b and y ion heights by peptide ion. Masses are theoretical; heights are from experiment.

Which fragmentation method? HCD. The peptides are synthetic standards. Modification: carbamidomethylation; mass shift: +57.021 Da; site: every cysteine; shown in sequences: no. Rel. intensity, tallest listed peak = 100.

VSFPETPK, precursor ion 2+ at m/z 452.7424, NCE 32
productMz = 147.113, rel_int = 5, annotation = y1
productMz = 187.108, rel_int = 24, annotation = b2
productMz = 244.166, rel_int = 51, annotation = y2
productMz = 286.158, rel_int = 29, annotation = y5^2
productMz = 345.213, rel_int = 25, annotation = y3
productMz = 359.692, rel_int = 12, annotation = y6^2
productMz = 474.256, rel_int = 6, annotation = y4
productMz = 571.309, rel_int = 100, annotation = y5
productMz = 718.377, rel_int = 31, annotation = y6
productMz = 805.409, rel_int = 35, annotation = y7

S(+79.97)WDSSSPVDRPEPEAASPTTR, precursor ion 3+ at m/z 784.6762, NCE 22
productMz = 175.119, rel_int = 1, annotation = y1
productMz = 354.085, rel_int = 10, annotation = b2
productMz = 465.238, rel_int = 31, annotation = y9^2
productMz = 469.112, rel_int = 8, annotation = b3
productMz = 474.267, rel_int = 3, annotation = y4
productMz = 556.144, rel_int = 11, annotation = b4
productMz = 561.299, rel_int = 5, annotation = y5
productMz = 578.286, rel_int = 5, annotation = y11^2
productMz = 632.336, rel_int = 5, annotation = y6
productMz = 643.176, rel_int = 2, annotation = b5
productMz = 656.336, rel_int = 11, annotation = y12^2
productMz = 703.373, rel_int = 7, annotation = y7
productMz = 712.280, rel_int = 3, annotation = b12^2
productMz = 713.850, rel_int = 16, annotation = y13^2
productMz = 730.208, rel_int = 2, annotation = b6
productMz = 763.384, rel_int = 7, annotation = y14^2
productMz = 811.910, rel_int = 100, annotation = y15^2
productMz = 855.426, rel_int = 60, annotation = y16^2
productMz = 860.846, rel_int = 3, annotation = b15^2
productMz = 896.365, rel_int = 3, annotation = b16^2
productMz = 898.942, rel_int = 44, annotation = y17^2
productMz = 929.469, rel_int = 12, annotation = y9
productMz = 942.458, rel_int = 67, annotation = y18^2
productMz = 999.972, rel_int = 49, annotation = y19^2
productMz = 1423.553, rel_int = 4, annotation = b12

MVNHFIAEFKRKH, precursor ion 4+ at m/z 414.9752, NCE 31
productMz = 156.077, rel_int = 100, annotation = y1
productMz = 231.116, rel_int = 9, annotation = b2
productMz = 241.613, rel_int = 3, annotation = b4^2
productMz = 282.164, rel_int = 3, annotation = y6^3
productMz = 284.688, rel_int = 7, annotation = y4^2
productMz = 358.222, rel_int = 68, annotation = y5^2
productMz = 392.561, rel_int = 10, annotation = y9^3
productMz = 422.743, rel_int = 11, annotation = y6^2
productMz = 438.247, rel_int = 63, annotation = y10^3
productMz = 440.273, rel_int = 23, annotation = y3
productMz = 458.262, rel_int = 87, annotation = y7^2
productMz = 476.262, rel_int = 74, annotation = y11^3
productMz = 482.218, rel_int = 8, annotation = b4
productMz = 509.284, rel_int = 68, annotation = y12^3
productMz = 514.804, rel_int = 65, annotation = y8^2
productMz = 568.368, rel_int = 15, annotation = y4
productMz = 588.338, rel_int = 87, annotation = y9^2
productMz = 656.867, rel_int = 43, annotation = y10^2
productMz = 713.889, rel_int = 16, annotation = y11^2
productMz = 715.436, rel_int = 16, annotation = y5
productMz = 844.479, rel_int = 6, annotation = y6
productMz = 915.516, rel_int = 15, annotation = y7
productMz = 1028.600, rel_int = 9, annotation = y8